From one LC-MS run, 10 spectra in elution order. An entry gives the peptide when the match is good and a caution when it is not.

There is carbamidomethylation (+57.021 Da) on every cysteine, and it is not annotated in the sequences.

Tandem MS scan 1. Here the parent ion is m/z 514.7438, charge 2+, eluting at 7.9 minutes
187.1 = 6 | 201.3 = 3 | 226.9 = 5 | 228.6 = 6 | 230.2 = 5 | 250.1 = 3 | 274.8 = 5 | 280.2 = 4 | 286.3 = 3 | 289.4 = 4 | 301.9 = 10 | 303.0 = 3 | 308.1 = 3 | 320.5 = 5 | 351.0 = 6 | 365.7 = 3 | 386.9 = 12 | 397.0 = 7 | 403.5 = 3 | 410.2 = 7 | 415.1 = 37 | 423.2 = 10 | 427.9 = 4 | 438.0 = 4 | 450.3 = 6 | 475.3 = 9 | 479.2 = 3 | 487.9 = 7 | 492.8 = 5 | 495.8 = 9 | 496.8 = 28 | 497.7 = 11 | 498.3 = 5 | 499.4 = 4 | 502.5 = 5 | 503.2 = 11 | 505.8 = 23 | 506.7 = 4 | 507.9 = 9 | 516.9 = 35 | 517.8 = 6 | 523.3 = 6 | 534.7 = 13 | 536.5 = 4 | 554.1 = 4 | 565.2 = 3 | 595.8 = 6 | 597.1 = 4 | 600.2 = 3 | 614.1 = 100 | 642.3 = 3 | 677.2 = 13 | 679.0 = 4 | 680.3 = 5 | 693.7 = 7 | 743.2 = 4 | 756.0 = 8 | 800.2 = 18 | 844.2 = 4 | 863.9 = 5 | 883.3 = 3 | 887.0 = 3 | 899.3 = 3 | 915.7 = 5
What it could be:
1. IDGEPNNGGR | 95%
Ions assigned: 386.9 = a4, 397.0 = b4-H2O, 415.1 = b4, 505.8 = parent-H2O++, 516.9 = y5, 517.8 = y5 M+1, 597.1 = y6-NH3, 614.1 = y6, 743.2 = y7, 800.2 = y8

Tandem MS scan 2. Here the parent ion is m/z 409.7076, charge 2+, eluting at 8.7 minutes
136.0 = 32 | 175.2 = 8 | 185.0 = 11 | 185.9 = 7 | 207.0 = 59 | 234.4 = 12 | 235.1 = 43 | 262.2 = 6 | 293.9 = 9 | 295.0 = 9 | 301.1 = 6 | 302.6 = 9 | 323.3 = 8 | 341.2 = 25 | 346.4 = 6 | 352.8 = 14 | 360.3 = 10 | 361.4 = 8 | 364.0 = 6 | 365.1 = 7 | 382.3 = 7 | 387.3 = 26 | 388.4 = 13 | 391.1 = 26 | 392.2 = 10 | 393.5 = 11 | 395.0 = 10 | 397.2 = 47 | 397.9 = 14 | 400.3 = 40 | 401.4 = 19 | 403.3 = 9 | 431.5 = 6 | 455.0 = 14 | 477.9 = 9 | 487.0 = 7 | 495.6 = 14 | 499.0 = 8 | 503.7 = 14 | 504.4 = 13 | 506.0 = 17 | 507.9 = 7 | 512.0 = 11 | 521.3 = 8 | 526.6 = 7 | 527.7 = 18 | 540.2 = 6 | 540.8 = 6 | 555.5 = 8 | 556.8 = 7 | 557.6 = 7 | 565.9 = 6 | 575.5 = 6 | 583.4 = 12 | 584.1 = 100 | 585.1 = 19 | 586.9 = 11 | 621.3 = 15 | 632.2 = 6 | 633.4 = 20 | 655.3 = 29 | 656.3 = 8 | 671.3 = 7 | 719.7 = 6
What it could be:
1. YAENPPK | 70%
2. other | 30%
Ions assigned: 207.0 = a2, 235.1 = b2, 341.2 = y3, 364.0 = b3, 400.3 = parent-H2O++, 584.1 = y5, 585.1 = y5 M+1, 655.3 = y6, 656.3 = y6 M+1

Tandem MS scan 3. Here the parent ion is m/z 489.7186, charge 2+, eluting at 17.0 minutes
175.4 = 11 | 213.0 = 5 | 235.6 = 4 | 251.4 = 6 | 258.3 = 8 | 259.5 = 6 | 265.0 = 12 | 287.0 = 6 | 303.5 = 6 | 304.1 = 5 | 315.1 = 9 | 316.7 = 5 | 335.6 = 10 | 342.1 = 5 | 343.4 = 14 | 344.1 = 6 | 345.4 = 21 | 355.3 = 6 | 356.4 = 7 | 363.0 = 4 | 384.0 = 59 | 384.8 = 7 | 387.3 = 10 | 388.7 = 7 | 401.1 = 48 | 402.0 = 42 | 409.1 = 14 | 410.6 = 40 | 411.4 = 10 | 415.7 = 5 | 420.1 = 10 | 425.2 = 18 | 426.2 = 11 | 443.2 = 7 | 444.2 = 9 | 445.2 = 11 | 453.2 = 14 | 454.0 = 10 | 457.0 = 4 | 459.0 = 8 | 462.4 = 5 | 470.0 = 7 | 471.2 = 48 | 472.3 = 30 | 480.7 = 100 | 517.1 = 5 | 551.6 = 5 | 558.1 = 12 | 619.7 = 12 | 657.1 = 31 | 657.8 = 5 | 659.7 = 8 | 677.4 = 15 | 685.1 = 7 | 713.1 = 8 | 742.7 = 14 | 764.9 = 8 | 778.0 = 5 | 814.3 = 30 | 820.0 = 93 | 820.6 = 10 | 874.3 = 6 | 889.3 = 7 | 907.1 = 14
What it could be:
1. ASYSM(ox)EFK | 60%
2. other | 40%
Ions assigned: 304.1 = b3-H2O, 409.1 = b4, 410.6 = y6++, 480.7 = parent-H2O++, 657.1 = y5, 685.1 = b6, 820.0 = y6, 889.3 = y7-H2O, 907.1 = y7

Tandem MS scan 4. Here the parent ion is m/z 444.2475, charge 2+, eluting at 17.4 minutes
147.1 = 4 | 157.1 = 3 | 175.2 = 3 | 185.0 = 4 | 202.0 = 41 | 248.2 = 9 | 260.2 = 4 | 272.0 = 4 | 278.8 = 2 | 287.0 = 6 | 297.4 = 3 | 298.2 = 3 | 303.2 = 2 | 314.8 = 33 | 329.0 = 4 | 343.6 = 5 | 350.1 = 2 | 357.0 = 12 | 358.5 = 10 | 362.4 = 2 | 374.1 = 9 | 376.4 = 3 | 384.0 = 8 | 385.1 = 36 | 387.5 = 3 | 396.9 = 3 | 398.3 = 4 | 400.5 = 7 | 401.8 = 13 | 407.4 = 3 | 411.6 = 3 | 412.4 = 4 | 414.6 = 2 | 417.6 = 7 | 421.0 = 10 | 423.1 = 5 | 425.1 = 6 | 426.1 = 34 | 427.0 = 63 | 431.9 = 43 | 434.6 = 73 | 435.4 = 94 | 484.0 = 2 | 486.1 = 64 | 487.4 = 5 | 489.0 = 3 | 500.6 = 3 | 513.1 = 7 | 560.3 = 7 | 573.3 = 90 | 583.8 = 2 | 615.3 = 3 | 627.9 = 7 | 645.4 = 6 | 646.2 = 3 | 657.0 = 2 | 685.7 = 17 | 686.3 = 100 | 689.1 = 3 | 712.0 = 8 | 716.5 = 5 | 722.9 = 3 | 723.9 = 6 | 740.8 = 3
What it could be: unknown

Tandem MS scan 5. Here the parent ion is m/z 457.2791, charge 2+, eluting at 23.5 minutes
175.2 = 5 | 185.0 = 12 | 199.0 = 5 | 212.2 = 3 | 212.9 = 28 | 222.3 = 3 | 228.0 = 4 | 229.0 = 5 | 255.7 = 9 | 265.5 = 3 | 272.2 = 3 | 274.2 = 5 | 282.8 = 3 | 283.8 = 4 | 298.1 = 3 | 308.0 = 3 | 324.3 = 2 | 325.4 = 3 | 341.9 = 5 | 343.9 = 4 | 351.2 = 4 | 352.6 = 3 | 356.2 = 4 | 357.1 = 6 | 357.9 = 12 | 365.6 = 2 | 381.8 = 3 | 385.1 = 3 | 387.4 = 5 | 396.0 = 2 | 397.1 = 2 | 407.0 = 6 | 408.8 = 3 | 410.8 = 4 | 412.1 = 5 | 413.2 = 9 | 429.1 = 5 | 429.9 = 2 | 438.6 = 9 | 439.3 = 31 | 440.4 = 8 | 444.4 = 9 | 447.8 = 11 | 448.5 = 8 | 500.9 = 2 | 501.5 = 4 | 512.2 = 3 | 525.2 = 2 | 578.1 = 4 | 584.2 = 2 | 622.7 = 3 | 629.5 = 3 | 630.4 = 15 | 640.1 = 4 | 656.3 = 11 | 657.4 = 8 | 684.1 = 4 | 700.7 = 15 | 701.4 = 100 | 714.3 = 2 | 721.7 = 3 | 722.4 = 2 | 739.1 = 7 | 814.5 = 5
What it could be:
1. VLAENLVR | 95%
Ions assigned: 175.2 = y1, 212.9 = b2, 274.2 = y2, 387.4 = y3, 413.2 = b4, 630.4 = y5, 701.4 = y6, 722.4 = b7-NH3, 814.5 = y7

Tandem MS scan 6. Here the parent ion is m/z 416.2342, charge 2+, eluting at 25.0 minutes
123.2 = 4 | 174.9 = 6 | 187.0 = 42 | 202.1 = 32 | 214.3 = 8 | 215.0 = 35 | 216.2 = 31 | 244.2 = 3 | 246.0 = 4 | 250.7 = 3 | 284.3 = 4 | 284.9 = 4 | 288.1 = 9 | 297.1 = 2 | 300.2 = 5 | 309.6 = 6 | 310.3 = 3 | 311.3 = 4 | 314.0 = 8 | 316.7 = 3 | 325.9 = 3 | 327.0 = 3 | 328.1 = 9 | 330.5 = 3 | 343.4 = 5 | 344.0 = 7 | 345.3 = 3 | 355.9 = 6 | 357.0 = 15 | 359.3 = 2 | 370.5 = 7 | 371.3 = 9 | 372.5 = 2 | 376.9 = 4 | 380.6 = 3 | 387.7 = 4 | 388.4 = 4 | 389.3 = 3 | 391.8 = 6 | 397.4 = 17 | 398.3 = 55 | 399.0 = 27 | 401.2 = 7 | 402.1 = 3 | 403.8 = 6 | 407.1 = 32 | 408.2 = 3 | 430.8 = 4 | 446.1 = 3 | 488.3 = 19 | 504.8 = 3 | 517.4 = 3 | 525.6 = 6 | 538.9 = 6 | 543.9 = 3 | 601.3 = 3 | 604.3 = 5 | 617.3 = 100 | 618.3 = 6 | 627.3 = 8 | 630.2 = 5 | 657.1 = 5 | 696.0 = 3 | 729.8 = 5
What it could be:
1. DVESIIR | 55%
2. other | 45%
Ions assigned: 174.9 = y1, 187.0 = a2, 215.0 = b2, 288.1 = y2, 344.0 = b3, 401.2 = y3, 407.1 = parent-H2O++, 488.3 = y4, 617.3 = y5, 618.3 = y5 M+1

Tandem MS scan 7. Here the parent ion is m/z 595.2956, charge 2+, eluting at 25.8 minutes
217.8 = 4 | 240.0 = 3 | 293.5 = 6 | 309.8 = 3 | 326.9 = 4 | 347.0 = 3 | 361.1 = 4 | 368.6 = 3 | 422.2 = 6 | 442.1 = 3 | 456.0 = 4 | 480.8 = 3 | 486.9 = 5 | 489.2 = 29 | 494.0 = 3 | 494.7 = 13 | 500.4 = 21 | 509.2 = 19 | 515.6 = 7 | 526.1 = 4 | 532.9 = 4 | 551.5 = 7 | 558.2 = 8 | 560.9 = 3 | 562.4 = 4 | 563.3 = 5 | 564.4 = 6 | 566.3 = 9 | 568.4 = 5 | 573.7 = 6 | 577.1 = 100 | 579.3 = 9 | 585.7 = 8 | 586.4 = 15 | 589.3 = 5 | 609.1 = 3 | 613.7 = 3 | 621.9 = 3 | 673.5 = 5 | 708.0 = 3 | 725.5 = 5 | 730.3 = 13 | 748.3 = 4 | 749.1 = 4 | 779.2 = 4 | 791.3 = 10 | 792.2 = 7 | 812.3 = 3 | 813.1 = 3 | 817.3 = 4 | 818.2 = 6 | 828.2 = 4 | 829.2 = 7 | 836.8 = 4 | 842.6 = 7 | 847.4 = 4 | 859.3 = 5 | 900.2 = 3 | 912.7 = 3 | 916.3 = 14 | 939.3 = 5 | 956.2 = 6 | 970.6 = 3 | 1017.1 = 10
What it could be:
1. ATTGEFTFTSK | 80%
2. other | 20%
Ions assigned: 442.1 = b5-H2O, 500.4 = y9-H2O++, 509.2 = y9++, 586.4 = parent-H2O++, 708.0 = b7, 730.3 = y6, 859.3 = y7, 916.3 = y8, 956.2 = b9, 1017.1 = y9

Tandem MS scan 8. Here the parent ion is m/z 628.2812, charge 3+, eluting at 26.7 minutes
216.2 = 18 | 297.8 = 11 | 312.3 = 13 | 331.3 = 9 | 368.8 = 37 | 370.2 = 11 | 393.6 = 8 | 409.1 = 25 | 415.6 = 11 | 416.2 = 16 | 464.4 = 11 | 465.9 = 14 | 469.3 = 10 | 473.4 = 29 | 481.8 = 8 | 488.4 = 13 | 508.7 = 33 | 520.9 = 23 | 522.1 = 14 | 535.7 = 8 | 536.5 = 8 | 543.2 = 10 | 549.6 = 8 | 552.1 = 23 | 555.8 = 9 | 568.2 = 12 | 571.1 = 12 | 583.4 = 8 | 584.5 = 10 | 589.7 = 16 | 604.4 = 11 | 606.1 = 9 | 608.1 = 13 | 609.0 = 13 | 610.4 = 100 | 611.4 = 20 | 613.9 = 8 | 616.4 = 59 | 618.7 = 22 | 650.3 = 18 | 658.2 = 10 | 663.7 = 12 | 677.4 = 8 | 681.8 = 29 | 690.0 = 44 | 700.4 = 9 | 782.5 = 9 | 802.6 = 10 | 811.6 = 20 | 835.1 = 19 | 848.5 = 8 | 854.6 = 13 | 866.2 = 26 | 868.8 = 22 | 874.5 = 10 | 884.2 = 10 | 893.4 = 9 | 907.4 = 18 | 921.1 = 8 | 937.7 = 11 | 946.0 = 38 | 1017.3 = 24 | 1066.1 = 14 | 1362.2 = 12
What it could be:
1. NNM(ox)VEAAAEASEELM(ox)NK | 90%
Ions assigned: 409.1 = b8++, 469.3 = y8++, 473.4 = b9++, 520.9 = y4, 608.1 = b12-H2O++, 650.3 = y5, 681.8 = b13++, 802.6 = b15-H2O++, 811.6 = b15++, 866.2 = y7, 868.8 = b16++, 946.0 = b9, 1017.3 = b10, 1066.1 = y9, 1362.2 = b13

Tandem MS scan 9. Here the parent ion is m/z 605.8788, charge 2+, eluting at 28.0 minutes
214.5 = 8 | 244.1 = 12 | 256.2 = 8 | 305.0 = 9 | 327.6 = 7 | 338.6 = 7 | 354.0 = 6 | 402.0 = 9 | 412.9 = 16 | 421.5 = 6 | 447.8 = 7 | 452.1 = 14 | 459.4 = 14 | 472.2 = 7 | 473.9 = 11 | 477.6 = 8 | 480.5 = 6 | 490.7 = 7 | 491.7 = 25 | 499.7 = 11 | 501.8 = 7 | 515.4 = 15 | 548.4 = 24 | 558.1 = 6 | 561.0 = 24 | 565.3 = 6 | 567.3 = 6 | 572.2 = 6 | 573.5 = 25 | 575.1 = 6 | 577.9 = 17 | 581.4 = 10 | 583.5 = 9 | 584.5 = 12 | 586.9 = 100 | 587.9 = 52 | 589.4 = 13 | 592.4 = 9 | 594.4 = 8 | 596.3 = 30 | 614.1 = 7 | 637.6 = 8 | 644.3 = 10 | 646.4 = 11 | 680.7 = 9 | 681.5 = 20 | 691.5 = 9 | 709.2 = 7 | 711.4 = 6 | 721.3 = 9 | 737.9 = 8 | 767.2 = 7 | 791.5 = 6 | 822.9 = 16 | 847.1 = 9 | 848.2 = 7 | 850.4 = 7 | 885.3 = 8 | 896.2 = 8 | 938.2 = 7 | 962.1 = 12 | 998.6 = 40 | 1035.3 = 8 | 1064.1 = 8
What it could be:
1. VILSSPVISPAK | 85%
2. other | 15%
Ions assigned: 402.0 = y4, 472.2 = a5, 499.7 = y10++, 515.4 = y5, 711.4 = y7, 791.5 = b8-H2O, 885.3 = y9, 998.6 = y10

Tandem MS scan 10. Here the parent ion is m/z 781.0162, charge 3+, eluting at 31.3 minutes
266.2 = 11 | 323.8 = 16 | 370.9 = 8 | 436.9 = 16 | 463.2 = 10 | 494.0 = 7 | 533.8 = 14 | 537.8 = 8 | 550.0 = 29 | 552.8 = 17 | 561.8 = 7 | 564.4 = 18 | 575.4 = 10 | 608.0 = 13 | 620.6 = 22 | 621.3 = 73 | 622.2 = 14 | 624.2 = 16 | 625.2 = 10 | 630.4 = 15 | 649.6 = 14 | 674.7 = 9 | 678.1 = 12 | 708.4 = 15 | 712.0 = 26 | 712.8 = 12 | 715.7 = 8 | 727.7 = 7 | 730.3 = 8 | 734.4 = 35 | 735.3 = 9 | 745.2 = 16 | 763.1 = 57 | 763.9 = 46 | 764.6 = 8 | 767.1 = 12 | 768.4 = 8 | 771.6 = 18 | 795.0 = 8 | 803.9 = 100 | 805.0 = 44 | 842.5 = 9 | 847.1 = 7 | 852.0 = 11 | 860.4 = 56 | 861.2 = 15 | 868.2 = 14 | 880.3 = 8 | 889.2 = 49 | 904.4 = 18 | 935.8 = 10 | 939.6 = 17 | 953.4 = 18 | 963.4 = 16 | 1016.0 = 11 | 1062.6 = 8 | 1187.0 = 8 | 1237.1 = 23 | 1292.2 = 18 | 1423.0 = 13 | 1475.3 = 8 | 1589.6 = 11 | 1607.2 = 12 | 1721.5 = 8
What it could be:
1. SDIM(ox)ADGPSTDMGELALGQNM(ox)R | 90%
Ions assigned: 463.2 = b4, 552.8 = y10++, 564.4 = y4, 621.3 = y5, 622.2 = y5 M+1, 734.4 = y6, 735.3 = y6 M+1, 803.9 = b16++, 847.1 = y16++, 852.0 = b17-H2O++, 880.3 = b18-H2O++, 889.2 = b18++, 904.4 = y17++, 953.4 = b19++, 963.4 = a10, 1589.6 = b16-H2O

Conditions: Digestion of the proteins employed trypsin. Instrument: LTQ Orbitrap, CID. MS2 resolution: low (0.5 m/z tolerance).